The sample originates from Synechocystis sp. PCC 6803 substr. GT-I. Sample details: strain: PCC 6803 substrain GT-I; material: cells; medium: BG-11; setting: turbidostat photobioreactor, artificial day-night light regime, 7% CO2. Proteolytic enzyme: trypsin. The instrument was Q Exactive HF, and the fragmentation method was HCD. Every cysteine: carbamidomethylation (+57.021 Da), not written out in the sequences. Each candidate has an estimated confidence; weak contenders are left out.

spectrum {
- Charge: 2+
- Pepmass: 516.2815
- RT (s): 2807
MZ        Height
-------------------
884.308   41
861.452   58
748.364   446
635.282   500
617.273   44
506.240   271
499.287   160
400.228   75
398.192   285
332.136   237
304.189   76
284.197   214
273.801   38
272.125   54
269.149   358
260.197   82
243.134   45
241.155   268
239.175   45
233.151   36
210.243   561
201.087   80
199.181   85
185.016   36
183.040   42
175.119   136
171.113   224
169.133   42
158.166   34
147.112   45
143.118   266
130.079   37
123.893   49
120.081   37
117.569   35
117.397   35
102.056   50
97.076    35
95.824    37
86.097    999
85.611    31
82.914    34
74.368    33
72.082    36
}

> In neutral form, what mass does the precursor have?
Result 1030.548 Da; calc: (m/z − 1.00728) × 2.

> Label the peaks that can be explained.
175.12: y(1) +R | 506.24: y(4) +AME | 635.28: y(5) +E | 748.36: y(6) +L | 861.45: y(7) +L | 171.11: b(2) +GL | 284.20: b(3) +L | 617.27: y(5)-H2O | 143.12: a(2) | 201.09: internal EA | 243.13: internal LE | 86.10: immonium L/I | 102.06: immonium E

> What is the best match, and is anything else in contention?
GLLLEAMER
Confidence: confident
Runners-up: none in contention

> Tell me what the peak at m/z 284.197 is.
m/z 284.197 corresponds to b(3), i.e. the first 3 residues (GLL), charge 1+.